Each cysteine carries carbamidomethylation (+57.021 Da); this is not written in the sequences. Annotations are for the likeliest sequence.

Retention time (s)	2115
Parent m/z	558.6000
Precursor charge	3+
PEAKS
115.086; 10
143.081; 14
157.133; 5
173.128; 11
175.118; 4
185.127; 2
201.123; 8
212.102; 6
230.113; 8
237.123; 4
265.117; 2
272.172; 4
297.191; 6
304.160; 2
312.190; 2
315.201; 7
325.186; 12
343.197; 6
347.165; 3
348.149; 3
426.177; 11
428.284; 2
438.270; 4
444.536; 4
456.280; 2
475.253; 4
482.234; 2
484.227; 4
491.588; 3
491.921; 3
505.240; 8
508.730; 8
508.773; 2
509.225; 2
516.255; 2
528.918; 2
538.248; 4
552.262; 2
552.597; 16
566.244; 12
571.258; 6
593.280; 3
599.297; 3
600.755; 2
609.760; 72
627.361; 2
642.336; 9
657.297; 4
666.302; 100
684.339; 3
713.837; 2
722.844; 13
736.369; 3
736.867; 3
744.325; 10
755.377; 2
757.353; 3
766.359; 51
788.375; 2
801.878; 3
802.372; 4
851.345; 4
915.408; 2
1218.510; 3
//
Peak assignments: 175.118 y1, 347.165 y3, 484.227 y4, 571.258 y5, 684.339 y6, 755.377 y7, 915.408 y8, 508.730 y9++, 566.244 y10++, 1218.510 y11, 609.760 y11++, 666.302 y12++, 722.844 y13++, 482.234 y13+++, 766.359 y14++, 801.878 y15++, 143.081 b2, 230.113 b3, 343.197 b4, 456.280 b5, 600.755 y11-H2O++, 657.297 y12-H2O++, 713.837 y13-H2O++, 757.353 y14-H2O++, 212.102 b3-H2O, 325.186 b4-H2O, 438.270 b5-H2O, 115.086 a2, 315.201 a4, 428.284 a5, 552.597 p-H2O+++, 157.133 AL-CO internal, 173.128 SI-CO internal, 185.127 AL internal, 201.123 SI internal
Candidates, best first: {"AASILSDTCALSHGDR": 0.99}
Share of listed intensity explained: 79%; Cleavages seen: 14 of 15; Observed mass: 1672.778 Da; Order not shown by the fragments: G14-D15

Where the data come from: Experimental condition: run type: standard. Spectra were acquired by HCD fragmentation. Sample: chemically synthesised peptides.